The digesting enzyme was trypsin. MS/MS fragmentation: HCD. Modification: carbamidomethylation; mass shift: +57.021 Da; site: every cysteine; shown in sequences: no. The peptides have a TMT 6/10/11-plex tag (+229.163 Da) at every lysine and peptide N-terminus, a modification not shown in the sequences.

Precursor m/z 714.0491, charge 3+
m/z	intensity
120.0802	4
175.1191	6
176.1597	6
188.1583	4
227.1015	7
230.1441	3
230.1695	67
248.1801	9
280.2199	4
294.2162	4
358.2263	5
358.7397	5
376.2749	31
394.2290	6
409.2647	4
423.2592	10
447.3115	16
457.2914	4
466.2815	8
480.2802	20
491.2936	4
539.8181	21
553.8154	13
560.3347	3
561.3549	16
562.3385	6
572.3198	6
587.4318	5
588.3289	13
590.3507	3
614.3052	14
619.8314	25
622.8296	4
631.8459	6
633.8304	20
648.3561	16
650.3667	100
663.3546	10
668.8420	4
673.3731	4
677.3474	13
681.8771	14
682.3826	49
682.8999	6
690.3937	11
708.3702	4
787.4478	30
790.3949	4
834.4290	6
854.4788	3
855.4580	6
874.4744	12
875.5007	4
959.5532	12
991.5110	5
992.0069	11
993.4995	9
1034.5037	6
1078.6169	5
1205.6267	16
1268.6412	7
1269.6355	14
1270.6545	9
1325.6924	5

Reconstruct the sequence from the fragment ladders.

The precursor m/z of 714.0491 at charge 3+ translates to a neutral mass of 2139.125 Da.

Reading from the C-terminal end, the y series starts at water plus a proton (19.018):
y1 376.2749: +357.2571 = K(+229.16)
y2 447.3115: +71.0366 = A
y3 561.3549: +114.0434 = N
y4 690.3937: +129.0388 = E
y5 787.4478: +97.0541 = P
y6 874.4744: +87.0266 = S
y7 1034.5037: +160.0293 = C(+57.02)
Final y -> MH+: 1105.63 = a gap of unknown composition

With a proton (1.007) as the starting point, the b ladder from the N-terminus reads:
b1 587.4318: +586.4245 = K(+229.16) with the terminal +229.16
b? 959.5532: +372.1214 = a gap of unknown composition

Joining the ladders at b 959.5532 and y 1034.5037: 147.08 = F

Sequence with mass gaps: K(372.1214 Da)FCSPENAK.

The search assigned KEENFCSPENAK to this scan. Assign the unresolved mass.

- EEN: calculated 372.128, observed 372.1214
Total: 2139.124 Da calculated, 2139.125 Da from the precursor.

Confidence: 99%
Fragment assignments: {"120.08": "imm. F", "230.17": "intact tag", "294.22": "b1^2", "358.74": "b2^2", "376.27": "y1", "394.23": "y5^2", "423.26": "b3^2", "447.31": "y2", "480.28": "b4^2", "553.82": "b5^2", "561.35": "y3", "587.43": "b1", "633.83": "b6^2", "673.37": "y4-17", "677.35": "b7^2", "690.39": "y4", "708.37": "prec-17^3", "787.45": "y5", "790.39": "b9^2", "874.47": "y6", "959.55": "b4", "1034.50": "y7"}